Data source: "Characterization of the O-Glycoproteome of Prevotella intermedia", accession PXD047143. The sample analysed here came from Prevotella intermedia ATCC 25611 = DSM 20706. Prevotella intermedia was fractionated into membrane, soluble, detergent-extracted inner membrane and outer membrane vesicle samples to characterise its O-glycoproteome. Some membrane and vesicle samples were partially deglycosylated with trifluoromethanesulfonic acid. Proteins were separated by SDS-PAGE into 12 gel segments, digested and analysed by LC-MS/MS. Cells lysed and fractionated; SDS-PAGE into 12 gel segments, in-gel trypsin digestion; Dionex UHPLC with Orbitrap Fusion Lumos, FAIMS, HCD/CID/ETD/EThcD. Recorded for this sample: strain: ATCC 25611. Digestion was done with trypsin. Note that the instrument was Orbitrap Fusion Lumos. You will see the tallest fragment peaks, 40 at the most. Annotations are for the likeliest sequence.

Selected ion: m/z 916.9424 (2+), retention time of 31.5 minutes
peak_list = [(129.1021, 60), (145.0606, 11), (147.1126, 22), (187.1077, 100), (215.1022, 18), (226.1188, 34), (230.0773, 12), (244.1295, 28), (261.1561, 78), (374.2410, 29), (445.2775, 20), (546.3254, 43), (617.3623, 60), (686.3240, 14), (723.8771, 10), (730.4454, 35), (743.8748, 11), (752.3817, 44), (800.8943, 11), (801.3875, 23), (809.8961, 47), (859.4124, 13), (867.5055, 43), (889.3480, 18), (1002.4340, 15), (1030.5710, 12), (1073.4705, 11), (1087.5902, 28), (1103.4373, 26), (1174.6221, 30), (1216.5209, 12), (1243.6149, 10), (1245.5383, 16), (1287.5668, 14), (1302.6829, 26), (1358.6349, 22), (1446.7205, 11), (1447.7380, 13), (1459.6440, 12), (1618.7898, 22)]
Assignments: 147.1126 (y1 +K); 261.1561 (y2 +N); 374.2410 (y3 +L); 445.2775 (y4 +A); 546.3254 (y5 +T); 617.3623 (y6 +A); 730.4454 (y7 +I); 867.5055 (y8 +H); 1030.5710 (y9 +Y); 1087.5902 (y10 +G); 1174.6221 (y11 +S); 1302.6829 (y13 +GA); 723.8771 (y15²⁺ +GS); 752.3817 (y16²⁺ +G); 1618.7898 (y17 +N(+0.98)); 809.8961 (y17²⁺); 215.1022 (b2 +DV); 1103.4373 (b12); 1216.5209 (b13 +I); 1287.5668 (b14 +A); 1459.6440 (b16 +TA); 129.1021 (y1-H2O); 244.1295 (y2-NH3); 743.8748 (y16-NH3²⁺); 800.8943 (y17-H2O²⁺); 801.3875 (y17-NH3²⁺); 187.1077 (a2); 145.0606 (internal GS); 230.0773 (internal N(+0.98)GG)
Possible identities:
  DVN(+0.98)GGSGASGYHIATALNK | 0.99
Molecular formula: C77H121N23O29; Calculated mass: 1831.8701 Da; Error: +0.1 ppm; Cleavages seen: 15 of 18; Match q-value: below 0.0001; Observed mass: 1831.870 Da; Order not fixed by the main ion series: D1-V2, G5-S6, G7-A8